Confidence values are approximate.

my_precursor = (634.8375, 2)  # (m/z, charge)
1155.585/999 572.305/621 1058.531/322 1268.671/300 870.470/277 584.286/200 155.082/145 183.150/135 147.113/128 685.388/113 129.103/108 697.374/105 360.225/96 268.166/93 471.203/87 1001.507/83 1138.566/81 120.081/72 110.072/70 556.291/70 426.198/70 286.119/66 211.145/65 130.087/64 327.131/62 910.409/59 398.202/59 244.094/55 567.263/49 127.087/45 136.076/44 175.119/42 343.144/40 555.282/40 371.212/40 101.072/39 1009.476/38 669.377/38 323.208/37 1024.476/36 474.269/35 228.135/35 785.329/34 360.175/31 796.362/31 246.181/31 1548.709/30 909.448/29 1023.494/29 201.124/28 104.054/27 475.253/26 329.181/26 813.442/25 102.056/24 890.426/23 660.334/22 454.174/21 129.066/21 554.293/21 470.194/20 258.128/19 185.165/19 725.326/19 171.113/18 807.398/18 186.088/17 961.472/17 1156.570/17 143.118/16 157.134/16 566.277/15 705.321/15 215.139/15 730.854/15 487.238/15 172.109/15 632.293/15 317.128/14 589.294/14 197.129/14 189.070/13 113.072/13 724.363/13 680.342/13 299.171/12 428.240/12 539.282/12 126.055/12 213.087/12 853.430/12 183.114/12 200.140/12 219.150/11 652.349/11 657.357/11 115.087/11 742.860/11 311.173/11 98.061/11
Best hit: LPGMGQIPDNVK (prob. 99%)
PTMs: none
Formula: C55H93N15O17S
Precursor mass error: +0.8 ppm
Matched intensity: 77%
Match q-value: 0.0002
From protein: Signal recognition particle protein (ffh, A0A1B3F462)
Protein positions: 354-365
Species: Enterobacter cloacae
Measured neutral mass: 1267.660 Da
Peak labels: 101.072 imm. Q | 104.054 imm. M | 127.087 internal-PG-CO | 129.103 y1-H2O | 130.087 y1-NH3 | 147.113 y1 | 155.082 internal-PG | 183.150 a2 | 186.088 internal-GQ | 189.070 internal-GM | 211.145 b2 | 213.087 internal-PD | 246.181 y2 | 268.166 b3 | 299.171 internal-GQI | 317.128 internal-MGQ | 327.131 internal-PDN | 343.144 internal-PGMG | 360.225 y3 | 426.198 internal-PDNV | 471.203 internal-PGMGQ | 475.253 y4 | 554.293 y5-H2O | 555.282 y5-NH3 | 556.291 a6 | 566.277 b6-H2O | 567.263 b6-NH3 | 572.305 y5 | 584.286 b6 | 669.377 a7 | 680.342 b7-NH3 | 685.388 y6 | 697.374 b7 | 813.442 y7 | 870.470 y8 | 909.448 b9 | 1001.507 y9 | 1023.494 b10 | 1058.531 y10 | 1138.566 y11-NH3 | 1155.585 y11 | 1268.671 p

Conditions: organism=Enterobacter cloacae. Experimental condition: strain: ATCC 23355; material: cell lysate; extract: streptavidin enrichment of click-labelled proteins. The proteins were cleaved with trypsin. Spectra were acquired on Q Exactive Plus. Note that fragments of known charge are reported as if singly charged.